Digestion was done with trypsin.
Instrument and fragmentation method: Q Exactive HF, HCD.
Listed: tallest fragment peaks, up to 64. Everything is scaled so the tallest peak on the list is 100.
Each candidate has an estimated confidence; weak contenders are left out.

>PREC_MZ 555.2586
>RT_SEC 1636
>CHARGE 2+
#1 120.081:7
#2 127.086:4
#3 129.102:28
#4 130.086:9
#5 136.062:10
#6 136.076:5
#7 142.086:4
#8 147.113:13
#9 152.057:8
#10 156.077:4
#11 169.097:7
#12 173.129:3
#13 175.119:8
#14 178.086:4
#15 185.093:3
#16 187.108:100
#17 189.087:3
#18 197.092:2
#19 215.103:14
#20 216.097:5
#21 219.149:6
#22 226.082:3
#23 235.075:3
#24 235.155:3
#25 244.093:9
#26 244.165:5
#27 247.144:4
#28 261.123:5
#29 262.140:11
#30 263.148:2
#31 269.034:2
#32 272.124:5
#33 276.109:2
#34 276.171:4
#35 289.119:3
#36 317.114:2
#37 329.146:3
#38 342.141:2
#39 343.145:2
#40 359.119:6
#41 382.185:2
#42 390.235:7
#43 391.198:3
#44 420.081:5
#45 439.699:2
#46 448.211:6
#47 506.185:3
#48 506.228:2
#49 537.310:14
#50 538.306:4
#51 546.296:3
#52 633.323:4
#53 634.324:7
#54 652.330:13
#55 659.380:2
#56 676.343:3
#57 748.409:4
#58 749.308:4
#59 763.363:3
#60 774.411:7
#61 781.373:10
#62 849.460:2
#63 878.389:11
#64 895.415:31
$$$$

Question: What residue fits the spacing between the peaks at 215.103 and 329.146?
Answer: A difference of 114.043 is observed; it matches asparagine (N), residue mass 114.043.

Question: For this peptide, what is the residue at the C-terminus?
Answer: That is lysine (K).

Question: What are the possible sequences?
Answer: DVNEDFKDK
P(correct): 0.99

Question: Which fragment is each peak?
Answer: {"y1+": 147.11, "y2+": 262.14, "y3+": 390.24, "y5+": 652.33, "y6+": 781.37, "y7+": 895.42, "y7++": 448.21, "b2+": 215.10, "b3+": 329.15, "y1-H2O+": 129.10, "y1-NH3+": 130.09, "y5-H2O+": 634.32, "y6-H2O+": 763.36, "y6-H2O++": 382.19, "y7-NH3+": 878.39, "y7-NH3++": 439.70, "b2-H2O+": 197.09, "a2+": 187.11, "internal-NE-CO": 216.10, "internal-NE-H2O": 226.08, "internal-NE": 244.09, "internal-FK": 276.17, "internal-NED": 359.12, "internal-DFK": 391.20, "internal-NEDF": 506.19, "internal-DFKD": 506.23, "immonium F": 120.08}

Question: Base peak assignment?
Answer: Peak m/z 187.108 -> a2+: the first 2 residues (DV), charge 1+, minus CO.